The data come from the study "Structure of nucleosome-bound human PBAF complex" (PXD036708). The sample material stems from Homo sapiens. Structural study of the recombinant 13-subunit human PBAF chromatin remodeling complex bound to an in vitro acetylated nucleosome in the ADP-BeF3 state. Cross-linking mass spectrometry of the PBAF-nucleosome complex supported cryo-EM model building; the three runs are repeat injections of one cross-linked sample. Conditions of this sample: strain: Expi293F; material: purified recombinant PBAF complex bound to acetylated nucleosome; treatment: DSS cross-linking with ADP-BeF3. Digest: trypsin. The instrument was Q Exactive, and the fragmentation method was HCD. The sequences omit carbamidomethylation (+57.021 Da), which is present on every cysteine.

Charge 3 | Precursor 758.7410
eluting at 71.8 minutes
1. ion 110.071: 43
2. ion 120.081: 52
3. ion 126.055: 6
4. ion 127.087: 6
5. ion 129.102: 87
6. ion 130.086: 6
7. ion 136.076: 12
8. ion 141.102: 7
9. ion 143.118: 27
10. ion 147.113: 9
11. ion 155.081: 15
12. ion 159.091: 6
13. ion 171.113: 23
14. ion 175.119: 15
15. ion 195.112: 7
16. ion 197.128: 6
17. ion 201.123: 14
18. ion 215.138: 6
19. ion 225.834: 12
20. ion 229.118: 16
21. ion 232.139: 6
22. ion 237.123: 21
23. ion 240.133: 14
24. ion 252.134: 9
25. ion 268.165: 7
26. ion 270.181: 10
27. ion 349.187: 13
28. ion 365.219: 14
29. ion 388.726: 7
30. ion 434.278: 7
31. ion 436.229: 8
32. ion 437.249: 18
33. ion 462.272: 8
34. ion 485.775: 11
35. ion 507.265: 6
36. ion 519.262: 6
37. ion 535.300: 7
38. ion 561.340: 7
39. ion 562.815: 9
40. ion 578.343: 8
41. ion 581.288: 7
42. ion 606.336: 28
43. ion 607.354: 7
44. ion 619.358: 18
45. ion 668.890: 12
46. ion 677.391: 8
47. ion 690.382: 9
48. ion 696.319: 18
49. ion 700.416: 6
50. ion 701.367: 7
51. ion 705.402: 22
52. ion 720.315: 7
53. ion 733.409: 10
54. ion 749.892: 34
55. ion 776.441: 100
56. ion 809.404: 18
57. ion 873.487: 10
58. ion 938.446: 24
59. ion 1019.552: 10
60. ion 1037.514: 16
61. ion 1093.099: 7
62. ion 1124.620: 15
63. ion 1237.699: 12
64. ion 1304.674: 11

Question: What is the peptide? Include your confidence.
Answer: AVVAQHVAPPPGIVEIDSEKFA
How sure: almost certain, 99%
Runners-up: none in contention

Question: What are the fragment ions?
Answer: y2 at 237.123 | y3 at 365.219 | y5 at 581.288 | y6 at 696.319 | y7 at 809.404 | y8 at 938.446 | y9 at 1037.514 | y9(2+) at 519.262 | y12 at 1304.674 | y13(2+) at 701.367 | y14(2+) at 749.892 | b2 at 171.113 | b3 at 270.181 | b6 at 606.336 | b7 at 705.402 | b8 at 776.441 | b8(2+) at 388.726 | b9 at 873.487 | b9(2+) at 437.249 | b10(2+) at 485.775 | b12 at 1124.620 | b12(2+) at 562.815 | b13 at 1237.699 | b13(2+) at 619.358 | b14(2+) at 668.890 | b15(2+) at 733.409 | b20(2+) at 1019.552 | a2 at 143.118 | a6 at 578.343 | int PG-CO at 127.087 | int PG at 155.081 | int PP at 195.112 | int VE-CO at 201.123 | int VE at 229.118 | int PPG at 252.134 | int VAP at 268.165 | int PPPG at 349.187 | int VAQH at 436.229 | int PPPGI at 462.272 | int PPPGIV at 561.340 | H immonium at 110.071 | F immonium at 120.081

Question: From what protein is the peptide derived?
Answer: AT-rich interactive domain-containing protein 2 (ARID2, Q68CP9), residues 503 to 524.